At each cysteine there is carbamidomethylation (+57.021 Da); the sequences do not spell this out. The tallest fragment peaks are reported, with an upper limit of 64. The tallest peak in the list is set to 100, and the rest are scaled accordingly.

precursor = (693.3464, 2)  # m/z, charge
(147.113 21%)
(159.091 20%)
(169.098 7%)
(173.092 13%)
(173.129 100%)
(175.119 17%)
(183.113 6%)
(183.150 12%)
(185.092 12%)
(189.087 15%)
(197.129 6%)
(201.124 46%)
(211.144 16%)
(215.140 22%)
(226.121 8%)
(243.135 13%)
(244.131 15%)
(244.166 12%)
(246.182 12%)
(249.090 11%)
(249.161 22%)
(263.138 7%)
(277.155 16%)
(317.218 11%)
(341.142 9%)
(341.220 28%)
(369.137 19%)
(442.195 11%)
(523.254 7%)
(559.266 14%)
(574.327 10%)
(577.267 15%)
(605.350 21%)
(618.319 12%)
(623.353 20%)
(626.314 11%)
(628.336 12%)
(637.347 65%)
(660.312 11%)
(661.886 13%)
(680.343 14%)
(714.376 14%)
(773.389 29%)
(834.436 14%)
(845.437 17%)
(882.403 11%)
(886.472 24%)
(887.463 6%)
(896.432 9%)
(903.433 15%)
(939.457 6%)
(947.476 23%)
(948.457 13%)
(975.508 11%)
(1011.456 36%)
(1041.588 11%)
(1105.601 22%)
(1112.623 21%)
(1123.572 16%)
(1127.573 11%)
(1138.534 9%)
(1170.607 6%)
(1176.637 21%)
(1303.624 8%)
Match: TAAFLSDPAFM(+15.99)AK, 90%
Mods: oxidation on M11; Formula: C63H96N14O19S; Theoretical neutral mass: 1384.6697 Da; Protein match: STI1 domain-containing protein (SMACR_01394, A0A8S8ZUE7); Observed mass: 1384.678 Da; Order not shown by the fragments: T1-A2, F4-L5, S6-D7, P8-A12
Assignments:
- 147.11: y1
- 173.09: b2
- 201.12: y2-NH3
- 226.12: b3-H2O
- 244.13: b3
- 680.34: y6
- 882.40: y8

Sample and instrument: In terms of species, the sample is from Sordaria macrospora. Conditions of this sample: material: mycelium; medium: biomalt maize medium (BMM), liquid; time: 3 days growth; extract: anti-TagRFP-T pulldown, in-gel tryptic digest. Digestion was done with trypsin. Run on Q Exactive HF. Multiply charged fragments may be listed at their singly charged m/z, since the data were charge-deconvoluted.